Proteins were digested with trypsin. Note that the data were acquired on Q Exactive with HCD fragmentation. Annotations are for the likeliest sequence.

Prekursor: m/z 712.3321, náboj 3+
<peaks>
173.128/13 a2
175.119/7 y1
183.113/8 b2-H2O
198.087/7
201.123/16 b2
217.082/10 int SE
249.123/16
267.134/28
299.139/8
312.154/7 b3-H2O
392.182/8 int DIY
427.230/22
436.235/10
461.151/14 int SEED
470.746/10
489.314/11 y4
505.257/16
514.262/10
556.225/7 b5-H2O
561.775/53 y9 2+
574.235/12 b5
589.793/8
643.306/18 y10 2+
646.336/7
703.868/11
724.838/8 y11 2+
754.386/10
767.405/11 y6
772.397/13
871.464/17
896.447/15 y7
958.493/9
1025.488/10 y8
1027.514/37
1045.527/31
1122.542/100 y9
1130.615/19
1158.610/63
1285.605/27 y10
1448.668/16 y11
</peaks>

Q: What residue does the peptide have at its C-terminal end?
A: Arginine, symbol R.

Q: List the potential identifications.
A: ISEEDIYYPEEYDSVKR (prob. 99%)

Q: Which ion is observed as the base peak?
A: m/z 1122.542 is y9: the last 9 residues (PEEYDSVKR), charge 1+.

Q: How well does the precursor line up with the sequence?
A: Error in ppm: +0.1 (calculated m/z 712.3320).